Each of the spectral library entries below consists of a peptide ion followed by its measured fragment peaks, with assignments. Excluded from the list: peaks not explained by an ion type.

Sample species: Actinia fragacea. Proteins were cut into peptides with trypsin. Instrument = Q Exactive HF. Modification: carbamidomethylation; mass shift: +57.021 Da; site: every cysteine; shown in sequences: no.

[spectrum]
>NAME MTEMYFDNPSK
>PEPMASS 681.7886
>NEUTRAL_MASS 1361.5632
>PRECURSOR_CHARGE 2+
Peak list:
102.055	190 <imm E>
104.053	758 <imm M>
120.080	192 <imm F>
129.102	234 <y1-H2O>
130.086	92 <y1-NH3>
136.075	525 <imm Y>
147.112	235 <y1>
167.081	83 <PS-H2O internal>
185.091	163 <PS internal>
203.102	155 <TE-CO internal>
205.100	667 <a2>
212.102	110 <NP internal>
213.086	141 <TE-H2O internal>
215.084	742 <b2-H2O>
230.076	107 <DN internal>
231.097	270 <TE internal>
233.094	582 <b2>
234.144	146 <y2>
261.089	111 <EM internal>
267.116	105 <MY-CO internal>
295.110	73 <MY internal>
313.186	124 <y3-H2O>
331.196	789 <y3>
344.126	626 <b3-H2O>
362.136	546 <b3>
428.212	108 <y4-NH3>
445.239	507 <y4>
540.205	84 <YFDN internal>
560.264	380 <y5>
707.332	831 <y6>
870.394	999 <y7>
1001.435	742 <y8>
1112.464	120 <y9-H2O>
1130.477	549 <y9>
1231.523	350 <y10>
Estimated confidence: 0.99